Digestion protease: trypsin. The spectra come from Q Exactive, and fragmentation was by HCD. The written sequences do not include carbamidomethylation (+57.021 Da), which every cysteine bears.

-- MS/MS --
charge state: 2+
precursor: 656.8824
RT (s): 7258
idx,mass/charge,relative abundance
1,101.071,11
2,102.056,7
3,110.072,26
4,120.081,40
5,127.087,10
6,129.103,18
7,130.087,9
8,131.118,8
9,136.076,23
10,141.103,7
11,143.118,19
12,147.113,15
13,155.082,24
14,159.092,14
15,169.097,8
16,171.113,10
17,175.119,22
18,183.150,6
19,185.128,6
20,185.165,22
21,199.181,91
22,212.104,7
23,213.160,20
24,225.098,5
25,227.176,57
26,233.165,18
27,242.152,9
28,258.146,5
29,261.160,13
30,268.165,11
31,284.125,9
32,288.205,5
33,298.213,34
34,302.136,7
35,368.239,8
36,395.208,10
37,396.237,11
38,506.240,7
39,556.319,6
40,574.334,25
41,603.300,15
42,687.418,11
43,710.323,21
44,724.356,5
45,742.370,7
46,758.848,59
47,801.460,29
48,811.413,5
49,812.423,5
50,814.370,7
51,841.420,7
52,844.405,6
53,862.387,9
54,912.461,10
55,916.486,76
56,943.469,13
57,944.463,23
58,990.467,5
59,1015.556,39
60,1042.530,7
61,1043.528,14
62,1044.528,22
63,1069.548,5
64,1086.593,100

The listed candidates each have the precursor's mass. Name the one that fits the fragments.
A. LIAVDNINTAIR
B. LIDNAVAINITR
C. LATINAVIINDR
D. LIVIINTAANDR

Choice A (LIAVDNINTAIR).

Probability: 99%
Marked peaks: 143.118 = internal AV-CO, 171.113 = internal AV, 175.119 = y1, 185.128 = internal IA, 199.181 = a2, 227.176 = b2, 288.205 = y2, 298.213 = b3, 556.319 = y5-H2O, 574.334 = y5, 687.418 = y6, 801.460 = y7, 916.486 = y8, 1015.556 = y9, 1086.593 = y10